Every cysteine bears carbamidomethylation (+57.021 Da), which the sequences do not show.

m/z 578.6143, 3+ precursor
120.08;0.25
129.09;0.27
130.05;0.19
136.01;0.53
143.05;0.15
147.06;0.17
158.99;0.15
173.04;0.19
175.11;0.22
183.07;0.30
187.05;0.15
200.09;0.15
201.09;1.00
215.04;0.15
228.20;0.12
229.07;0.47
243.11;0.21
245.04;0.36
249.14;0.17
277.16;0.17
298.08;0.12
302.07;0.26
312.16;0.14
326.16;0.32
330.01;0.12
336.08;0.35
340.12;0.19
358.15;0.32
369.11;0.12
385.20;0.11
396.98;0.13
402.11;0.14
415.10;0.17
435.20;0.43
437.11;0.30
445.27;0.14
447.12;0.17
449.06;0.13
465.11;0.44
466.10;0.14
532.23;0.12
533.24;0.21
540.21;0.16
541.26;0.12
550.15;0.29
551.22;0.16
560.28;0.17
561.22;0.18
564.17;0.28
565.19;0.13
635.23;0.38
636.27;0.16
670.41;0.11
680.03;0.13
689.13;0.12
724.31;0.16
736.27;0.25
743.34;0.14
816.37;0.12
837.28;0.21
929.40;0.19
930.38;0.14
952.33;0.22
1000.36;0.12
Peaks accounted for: 136.01 imm Y; 175.11 y1; 201.09 a2; 229.07 b2; 330.01 a3; 340.12 b3-H2O; 358.15 b3; 435.20 y3; 437.11 b4-H2O; 449.06 b8++; 540.21 a5; 550.15 b10++ or b5-H2O; 564.17 y4; 565.19 y4 isotope; 635.23 y5; 636.27 y5 isotope; 736.27 y6; 837.28 y7; 952.33 y8
First choice: DLEPLDVDTTAEPYR
Probability: 99%
Alternative assignments: none
Explained intensity: 42%; Backbone bonds with an ion: 9 of 14; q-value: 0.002; Neutral mass: 1732.821 Da; Order taken from the database: D1-L2, P4-V7, P13-Y14

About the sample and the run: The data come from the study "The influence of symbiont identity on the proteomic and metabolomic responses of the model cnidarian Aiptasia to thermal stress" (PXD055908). Origin (species): Exaiptasia diaphana. Recorded for this sample: material: host tissue fraction (symbionts removed). The enzyme used for digestion was trypsin. Fragment spectra were generated by HCD and measured on Orbitrap Fusion Lumos. The fragment scans are low resolution (about ±0.5 m/z).